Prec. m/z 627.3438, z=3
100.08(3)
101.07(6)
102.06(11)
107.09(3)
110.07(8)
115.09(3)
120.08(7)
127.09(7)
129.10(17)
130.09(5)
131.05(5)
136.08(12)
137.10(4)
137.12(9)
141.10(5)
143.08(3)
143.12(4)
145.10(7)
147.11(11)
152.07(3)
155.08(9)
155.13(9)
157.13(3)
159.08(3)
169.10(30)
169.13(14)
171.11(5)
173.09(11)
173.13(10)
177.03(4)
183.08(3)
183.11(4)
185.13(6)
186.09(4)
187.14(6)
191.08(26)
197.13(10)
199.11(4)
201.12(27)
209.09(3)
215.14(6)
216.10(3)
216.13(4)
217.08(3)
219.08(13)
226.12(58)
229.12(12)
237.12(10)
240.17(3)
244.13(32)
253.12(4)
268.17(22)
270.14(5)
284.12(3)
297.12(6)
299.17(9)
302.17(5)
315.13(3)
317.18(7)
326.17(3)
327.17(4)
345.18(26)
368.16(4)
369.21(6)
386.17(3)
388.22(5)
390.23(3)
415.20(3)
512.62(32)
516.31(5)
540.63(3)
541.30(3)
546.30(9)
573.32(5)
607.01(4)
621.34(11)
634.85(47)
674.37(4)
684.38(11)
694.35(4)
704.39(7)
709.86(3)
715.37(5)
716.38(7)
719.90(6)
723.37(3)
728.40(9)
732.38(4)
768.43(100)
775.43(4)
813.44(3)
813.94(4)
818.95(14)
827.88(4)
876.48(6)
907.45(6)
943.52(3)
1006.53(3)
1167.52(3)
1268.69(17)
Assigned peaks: y1 = 147.11, y4 = 388.22, y5 = 516.31, y7 = 728.40, y9 = 943.52, y12 = 1268.69, y12(2+) = 634.85, y13(2+) = 684.38, y14(2+) = 719.90, y15(2+) = 768.43, y15(3+) = 512.62, y16(2+) = 818.95, y16(3+) = 546.30, b1 = 131.05, b2 = 244.13, b3 = 345.18, y1-18 = 129.10, y1-17 = 130.09, b2-18 = 226.12, b3-18 = 327.17, b10-18 = 1006.53, a2 = 216.13, a3 = 317.18, p-18(3+) = 621.34, int(PA-28) = 141.10, int(AV-28) = 143.12, int(PA) = 169.10, int(VP-28) = 169.13, int(AV) = 171.11, int(LT-28) = 187.14, int(VP) = 197.13, int(TP) = 199.11, int(VE-28) = 201.12, int(LT) = 215.14, int(ES) = 217.08, int(VE) = 229.12, int(PAV) = 268.17, int(TPA) = 270.14, int(PVE) = 326.17, int(TPAV) = 369.21, int(PVESK) = 541.30, Imm-E = 102.06
Suggested sequence: (+43.01)-SLTPAVPVESKPDKPSGK (confident)
PTMs: carbamylation on the N-terminus
Calculated monoisotopic mass: 1879.0051 Da
Mass error: +2.4 ppm
Intensity explained: 66%
Protein's organism: Homo sapiens
Residues whose order the peaks leave open: P7-E9, S10-K11, P12-D13, P15-G17

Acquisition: Origin (species): Homo sapiens. Sample details: material: cells; strain: 143B.TK- and its rho0 derivative (mixed); method: SILAC labelling, Q Exactive; silac mix: rho0 cells versus parental 143B.TK- cells. The peptides result from digestion with trypsin. Tandem mass spectra were obtained by HCD.